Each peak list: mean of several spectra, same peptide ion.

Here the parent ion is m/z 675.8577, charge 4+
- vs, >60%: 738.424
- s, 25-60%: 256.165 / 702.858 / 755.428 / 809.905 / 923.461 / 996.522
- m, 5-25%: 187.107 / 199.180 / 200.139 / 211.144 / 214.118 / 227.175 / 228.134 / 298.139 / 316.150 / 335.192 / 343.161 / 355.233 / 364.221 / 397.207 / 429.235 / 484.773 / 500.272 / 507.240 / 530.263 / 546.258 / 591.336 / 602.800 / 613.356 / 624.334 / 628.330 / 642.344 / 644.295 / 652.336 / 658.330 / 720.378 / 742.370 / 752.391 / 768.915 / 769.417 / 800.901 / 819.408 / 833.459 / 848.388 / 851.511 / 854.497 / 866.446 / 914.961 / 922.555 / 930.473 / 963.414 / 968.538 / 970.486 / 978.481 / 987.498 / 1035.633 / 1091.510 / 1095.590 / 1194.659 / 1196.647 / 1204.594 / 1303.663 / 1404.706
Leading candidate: LLKDGDIVN[Deamidated]IDVTVIKDGFHGDTSK (very strong, 99%)
Mods: deamidation on N9 | Formula: C119H194N30O41 | Calculated mass: 2699.4018 Da | Matched intensity: 47% | Backbone bonds with an ion: 16 of 24 | From protein: Methionine aminopeptidase (map, P0AE18) | Location: 87-111 | Organism: Escherichia coli | Residues whose order the peaks leave open: K3-D6, G18-F19, G21-D22, T23-K25
Ions assigned: 199.18 is a2, 227.18 is b2, 298.14 is DVT-H2O internal, 316.15 is DVT internal, 335.19 is y3, 429.24 is IDVT internal, 507.24 is y5, 546.26 is y10^2, 602.80 is y11^2, 624.33 is b6-H2O, 642.34 is b6, 644.30 is y6, 652.34 is y12^2, 702.86 is y13^2, 752.39 is y14^2, 755.43 is b7, 800.90 is y15-H2O^2, 809.91 is y15^2, 848.39 is y8, 854.50 is b8, 866.45 is y16^2, 914.96 is y17-H2O^2, 963.41 is y9, 1091.51 is y10, 1204.59 is y11, 1303.66 is y12, 1404.71 is y13

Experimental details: Sample from Escherichia coli. The method of fragmentation was HCD.